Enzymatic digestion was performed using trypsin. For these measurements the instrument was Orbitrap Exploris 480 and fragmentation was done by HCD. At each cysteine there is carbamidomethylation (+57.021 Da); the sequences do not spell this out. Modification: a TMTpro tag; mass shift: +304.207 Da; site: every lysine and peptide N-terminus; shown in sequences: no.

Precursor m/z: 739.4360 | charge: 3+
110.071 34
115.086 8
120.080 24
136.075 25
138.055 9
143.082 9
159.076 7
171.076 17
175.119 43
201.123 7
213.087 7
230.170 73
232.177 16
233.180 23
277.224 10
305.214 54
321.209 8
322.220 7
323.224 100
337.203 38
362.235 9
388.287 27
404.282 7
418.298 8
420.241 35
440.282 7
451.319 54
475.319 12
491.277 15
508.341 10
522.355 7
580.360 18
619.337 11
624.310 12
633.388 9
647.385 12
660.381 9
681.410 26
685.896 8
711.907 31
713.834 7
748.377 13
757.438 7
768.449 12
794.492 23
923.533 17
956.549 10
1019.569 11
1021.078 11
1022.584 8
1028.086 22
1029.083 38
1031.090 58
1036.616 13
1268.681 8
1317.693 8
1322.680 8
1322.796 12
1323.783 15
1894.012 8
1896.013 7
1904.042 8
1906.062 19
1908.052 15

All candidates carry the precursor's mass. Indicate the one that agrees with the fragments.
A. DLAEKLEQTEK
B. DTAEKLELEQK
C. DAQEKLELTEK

C; DAQEKLELTEK. b and y ions matched to peaks: 5 for A, 2 for B and 13 for C.

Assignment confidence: very high
Fragment ions: 451.319 = y1; 580.360 = y2; 681.410 = y3; 794.492 = y4; 923.533 = y5; 1036.616 = y6; 420.241 = b1; 491.277 = b2; 619.337 = b3; 748.377 = b4; 647.385 = b6++; 711.907 = b7++; 768.449 = b8++; 305.214 = cleaved tag